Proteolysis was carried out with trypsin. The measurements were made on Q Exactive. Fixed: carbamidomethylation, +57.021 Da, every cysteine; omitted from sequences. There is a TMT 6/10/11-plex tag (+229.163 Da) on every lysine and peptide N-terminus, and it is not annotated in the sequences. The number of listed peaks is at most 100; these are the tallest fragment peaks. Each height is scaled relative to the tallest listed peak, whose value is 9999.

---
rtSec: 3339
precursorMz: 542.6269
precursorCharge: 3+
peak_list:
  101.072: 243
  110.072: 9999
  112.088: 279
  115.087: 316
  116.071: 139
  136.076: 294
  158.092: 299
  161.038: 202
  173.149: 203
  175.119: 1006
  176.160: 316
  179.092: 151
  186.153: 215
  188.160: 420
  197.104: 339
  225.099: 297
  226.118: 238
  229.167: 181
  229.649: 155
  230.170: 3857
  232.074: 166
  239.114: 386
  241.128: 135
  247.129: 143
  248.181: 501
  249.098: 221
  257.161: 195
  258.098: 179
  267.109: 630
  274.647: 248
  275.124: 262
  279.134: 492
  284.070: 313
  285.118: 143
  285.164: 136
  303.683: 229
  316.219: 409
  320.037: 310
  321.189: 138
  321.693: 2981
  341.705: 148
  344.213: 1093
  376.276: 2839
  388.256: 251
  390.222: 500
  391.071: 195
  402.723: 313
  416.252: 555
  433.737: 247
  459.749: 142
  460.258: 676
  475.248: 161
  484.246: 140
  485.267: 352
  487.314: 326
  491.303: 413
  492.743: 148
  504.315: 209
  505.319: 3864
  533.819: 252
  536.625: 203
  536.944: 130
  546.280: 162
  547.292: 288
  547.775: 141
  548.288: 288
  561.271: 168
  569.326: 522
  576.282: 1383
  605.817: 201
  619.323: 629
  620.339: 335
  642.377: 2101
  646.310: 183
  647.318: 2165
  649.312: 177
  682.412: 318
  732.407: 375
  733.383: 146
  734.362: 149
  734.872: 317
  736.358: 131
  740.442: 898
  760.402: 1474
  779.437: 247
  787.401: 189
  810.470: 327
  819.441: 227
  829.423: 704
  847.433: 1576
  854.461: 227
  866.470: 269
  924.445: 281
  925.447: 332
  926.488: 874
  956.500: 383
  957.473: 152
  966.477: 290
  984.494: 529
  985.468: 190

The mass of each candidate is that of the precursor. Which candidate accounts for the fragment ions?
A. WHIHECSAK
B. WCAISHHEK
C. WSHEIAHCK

The answer is B, WCAISHHEK.

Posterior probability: 99%
Peak labels: [(376.276, "y1+"), (505.319, "y2+"), (642.377, "y3+"), (321.693, "y3++"), (779.437, "y4+"), (390.222, "y4++"), (866.470, "y5+"), (433.737, "y5++"), (605.817, "y8++"), (416.252, "b1+"), (576.282, "b2+"), (647.318, "b3+"), (760.402, "b4+"), (847.433, "b5+"), (984.494, "b6+"), (829.423, "b5-H2O+"), (966.477, "b6-H2O+"), (388.256, "a1+"), (548.288, "a2+"), (619.323, "a3+"), (732.407, "a4+"), (819.441, "a5+"), (956.500, "a6+"), (536.625, "precursor-H2O+++"), (197.104, "int(SH-CO)"), (225.099, "int(SH)"), (232.074, "int(CA)"), (239.114, "int(HE-CO)"), (247.129, "int(HH-CO)"), (249.098, "int(HE-H2O)"), (267.109, "int(HE)"), (275.124, "int(HH)"), (110.072, "Imm-H"), (230.170, "tag ion")]
Likely co-fragmented peptide: NPQLQVR, charge 2, m/z 542.33; its peaks: y1+ 175.119, b3+ 569.326, b4+ 682.412, y6+ 740.442, b5+ 810.470